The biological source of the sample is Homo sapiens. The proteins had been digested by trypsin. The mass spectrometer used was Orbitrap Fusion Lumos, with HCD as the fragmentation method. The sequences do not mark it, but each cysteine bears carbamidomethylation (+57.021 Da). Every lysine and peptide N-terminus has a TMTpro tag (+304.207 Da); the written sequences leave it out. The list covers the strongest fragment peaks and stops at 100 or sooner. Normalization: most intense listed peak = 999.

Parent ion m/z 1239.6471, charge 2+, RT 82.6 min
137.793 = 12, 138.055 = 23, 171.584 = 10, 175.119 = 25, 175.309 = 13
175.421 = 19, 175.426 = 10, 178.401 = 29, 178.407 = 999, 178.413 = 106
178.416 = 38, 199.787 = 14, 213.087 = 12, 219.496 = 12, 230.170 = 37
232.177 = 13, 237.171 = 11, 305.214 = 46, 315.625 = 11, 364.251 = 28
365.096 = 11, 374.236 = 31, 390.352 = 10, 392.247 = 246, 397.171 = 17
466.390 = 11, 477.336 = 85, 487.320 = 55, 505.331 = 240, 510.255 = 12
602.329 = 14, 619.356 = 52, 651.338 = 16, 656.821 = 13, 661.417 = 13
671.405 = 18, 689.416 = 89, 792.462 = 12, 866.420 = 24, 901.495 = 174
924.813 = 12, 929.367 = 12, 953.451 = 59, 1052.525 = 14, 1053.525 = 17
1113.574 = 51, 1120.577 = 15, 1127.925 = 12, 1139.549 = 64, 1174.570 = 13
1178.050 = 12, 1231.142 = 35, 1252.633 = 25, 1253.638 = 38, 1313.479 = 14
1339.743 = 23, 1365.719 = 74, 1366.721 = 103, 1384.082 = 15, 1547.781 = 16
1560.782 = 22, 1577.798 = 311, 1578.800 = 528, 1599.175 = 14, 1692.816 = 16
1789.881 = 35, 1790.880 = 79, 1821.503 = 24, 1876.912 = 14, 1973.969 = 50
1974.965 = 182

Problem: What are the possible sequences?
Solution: SLPSPDPDILSVSSCPALYR (99%)

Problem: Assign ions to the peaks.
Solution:
- 175.119: y1
- 619.356: y5
- 866.420: y7
- 953.451: y8
- 1052.525: y9
- 1139.549: y10
- 1252.633: y11
- 1365.719: y12
- 1577.798: y14
- 1692.816: y15
- 1789.881: y16
- 1876.912: y17
- 1973.969: y18
- 392.247: b1
- 505.331: b2
- 689.416: b4
- 901.495: b6
- 1113.574: b8
- 1339.743: b10
- 602.329: y5-NH3
- 1560.782: y14-NH3
- 487.320: b2-H2O
- 671.405: b4-H2O
- 364.251: a1
- 477.336: a2
- 661.417: a4
- 1231.142: precursor-NH3^2
- 213.087: int PD
- 397.171: int PSPD
- 651.338: int PDPDIL
- 305.214: tag ion
- 1053.525: y9 isotope
- 1253.638: y11 isotope
- 1366.721: y12 isotope
- 1578.800: y14 isotope

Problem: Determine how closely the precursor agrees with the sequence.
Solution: The calculated m/z equals 1239.6471; accordingly, the error equals 0.0 ppm.

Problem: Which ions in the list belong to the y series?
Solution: y1, y5, y7, y8, y9, y10, y11, y12, y14, y15, y16, y17 and y18.

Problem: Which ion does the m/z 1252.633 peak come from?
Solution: At m/z 1252.633 the ion is y11, which denotes the last 11 residues (LSVSSCPALYR), charge 1+.